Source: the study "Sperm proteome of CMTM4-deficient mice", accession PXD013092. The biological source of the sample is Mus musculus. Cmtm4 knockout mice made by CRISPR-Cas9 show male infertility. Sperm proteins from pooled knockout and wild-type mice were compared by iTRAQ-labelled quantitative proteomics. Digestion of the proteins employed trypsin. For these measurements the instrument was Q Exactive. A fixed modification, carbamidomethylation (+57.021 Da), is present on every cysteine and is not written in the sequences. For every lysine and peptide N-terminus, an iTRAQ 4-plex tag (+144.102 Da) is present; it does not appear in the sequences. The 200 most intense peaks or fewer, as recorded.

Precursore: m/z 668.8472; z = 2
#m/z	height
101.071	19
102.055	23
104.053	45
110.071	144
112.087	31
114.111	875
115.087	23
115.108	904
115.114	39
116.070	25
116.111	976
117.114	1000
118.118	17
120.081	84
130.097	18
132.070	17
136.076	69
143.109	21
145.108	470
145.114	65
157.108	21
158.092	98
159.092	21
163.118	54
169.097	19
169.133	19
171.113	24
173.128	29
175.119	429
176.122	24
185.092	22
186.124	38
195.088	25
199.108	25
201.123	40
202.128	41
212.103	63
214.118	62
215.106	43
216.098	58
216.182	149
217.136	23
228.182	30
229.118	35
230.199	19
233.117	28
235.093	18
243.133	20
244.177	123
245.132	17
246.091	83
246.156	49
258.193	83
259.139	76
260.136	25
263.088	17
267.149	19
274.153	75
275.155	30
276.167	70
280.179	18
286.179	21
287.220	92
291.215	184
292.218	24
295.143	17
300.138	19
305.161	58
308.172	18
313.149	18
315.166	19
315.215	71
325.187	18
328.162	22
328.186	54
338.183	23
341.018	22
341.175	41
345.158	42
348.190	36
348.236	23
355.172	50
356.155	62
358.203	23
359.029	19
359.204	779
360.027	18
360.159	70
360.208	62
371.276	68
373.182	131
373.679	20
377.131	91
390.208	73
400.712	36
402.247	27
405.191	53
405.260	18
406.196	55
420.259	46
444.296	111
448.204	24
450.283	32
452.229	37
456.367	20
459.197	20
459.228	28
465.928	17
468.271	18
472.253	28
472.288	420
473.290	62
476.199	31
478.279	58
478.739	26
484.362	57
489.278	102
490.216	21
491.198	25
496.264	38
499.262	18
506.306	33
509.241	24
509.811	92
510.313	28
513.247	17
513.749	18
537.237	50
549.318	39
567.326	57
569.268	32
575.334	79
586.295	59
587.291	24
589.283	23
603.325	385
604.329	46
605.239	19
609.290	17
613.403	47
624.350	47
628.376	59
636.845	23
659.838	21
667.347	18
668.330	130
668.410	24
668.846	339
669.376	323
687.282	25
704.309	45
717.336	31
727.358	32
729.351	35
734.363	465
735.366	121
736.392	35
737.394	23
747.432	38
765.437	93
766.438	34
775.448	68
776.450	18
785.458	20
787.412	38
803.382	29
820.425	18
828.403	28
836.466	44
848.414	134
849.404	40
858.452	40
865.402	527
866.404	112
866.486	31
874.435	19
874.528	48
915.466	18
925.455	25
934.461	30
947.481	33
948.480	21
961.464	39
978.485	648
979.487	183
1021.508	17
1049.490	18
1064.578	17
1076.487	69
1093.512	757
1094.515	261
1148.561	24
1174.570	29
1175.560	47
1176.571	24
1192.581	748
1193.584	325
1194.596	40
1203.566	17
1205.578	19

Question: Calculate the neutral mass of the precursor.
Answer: 1335.680 Da = 2 × (m/z − 1.00728).

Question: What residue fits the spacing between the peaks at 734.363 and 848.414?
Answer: Peak-to-peak difference 114.051; matches asparagine (N), residue mass 114.043.

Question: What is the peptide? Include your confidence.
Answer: VDLMMNVNTR
Match confidence: firm, 99%
Next best: nothing close

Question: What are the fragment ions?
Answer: 104.05 immonium M; 112.09 immonium R-NH3; 114.11 tag reporter; 115.11 tag reporter; 115.11 tag reporter; 116.11 tag reporter; 117.11 tag reporter; 118.12 tag reporter M+1; 145.11 intact tag; 157.11 y1-H2O; 158.09 y1-NH3; 175.12 y1; 176.12 y1 M+1; 186.12 internal NV-CO; 201.12 internal DL-CO; 214.12 internal NV; 216.10 internal NT; 216.18 a1; 217.14 internal LM-CO; 229.12 internal DL; 235.09 internal MM-CO; 244.18 b1; 245.13 internal LM; 246.09 internal MN; 259.14 y2-NH3; 263.09 internal MM; 276.17 y2; 315.17 internal VNT; 328.16 internal NVN; 345.16 internal MNV; 359.20 b2; 360.16 internal DLM; 360.21 b2 M+1; 373.18 y3-NH3; 377.13 internal MMN; 390.21 y3; 444.30 a3; 472.25 y4-NH3; 472.29 b3; 473.29 b3 M+1; 476.20 internal MMNV; 489.28 y4; 490.22 internal LMMN; 491.20 internal DLMM; 575.33 a4; 586.30 y5-NH3; 603.33 b4; 604.33 b4 M+1; 659.84 p-H2O++; 668.85 p++; 717.34 y6-NH3; 734.36 b5; 735.37 b5 M+1; 848.41 b6; 865.40 y7; 866.40 y7 M+1; 947.48 b7; 948.48 b7 M+1; 961.46 y8-NH3; 978.49 y8; 979.49 y8 M+1; 1076.49 y9-NH3; 1093.51 y9; 1094.52 y9 M+1